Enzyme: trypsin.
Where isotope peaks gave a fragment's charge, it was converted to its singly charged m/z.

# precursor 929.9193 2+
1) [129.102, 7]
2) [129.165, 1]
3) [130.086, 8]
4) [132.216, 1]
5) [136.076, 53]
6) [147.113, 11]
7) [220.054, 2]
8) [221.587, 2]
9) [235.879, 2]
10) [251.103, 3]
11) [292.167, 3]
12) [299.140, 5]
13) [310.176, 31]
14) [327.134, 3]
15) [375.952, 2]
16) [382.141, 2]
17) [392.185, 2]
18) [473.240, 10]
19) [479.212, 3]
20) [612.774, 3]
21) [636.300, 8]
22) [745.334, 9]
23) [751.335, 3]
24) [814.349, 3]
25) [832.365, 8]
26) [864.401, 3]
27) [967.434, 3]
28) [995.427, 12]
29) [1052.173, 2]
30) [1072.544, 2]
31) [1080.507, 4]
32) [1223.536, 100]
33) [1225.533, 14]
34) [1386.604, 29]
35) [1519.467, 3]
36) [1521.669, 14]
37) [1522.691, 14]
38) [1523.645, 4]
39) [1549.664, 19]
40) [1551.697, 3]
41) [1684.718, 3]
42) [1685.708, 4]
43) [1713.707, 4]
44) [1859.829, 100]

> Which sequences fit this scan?
1) MRDENVSYIDYYYK - almost certain

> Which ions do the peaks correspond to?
{"y1-H2O": 129.10, "y1-NH3": 130.09, "imm. Y": 136.08, "y1": 147.11, "internal SY": 251.10, "y2-H2O": 292.17, "internal YY-CO": 299.14, "y2": 310.18, "internal YY": 327.13, "internal YID": 392.19, "y3": 473.24, "internal SYID": 479.21, "y4": 636.30, "b6": 745.33, "y5": 751.34, "b7-H2O": 814.35, "b7": 832.37, "a8": 967.43, "b8": 995.43, "b10": 1223.54, "b11": 1386.60, "a12": 1521.67, "b12": 1549.66}

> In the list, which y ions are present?
y1, y2, y3, y4 and y5.

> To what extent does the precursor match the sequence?
The mass error is -0.2 ppm, as the calculated m/z is 929.9195.

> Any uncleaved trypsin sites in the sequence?
1 altogether: after R2.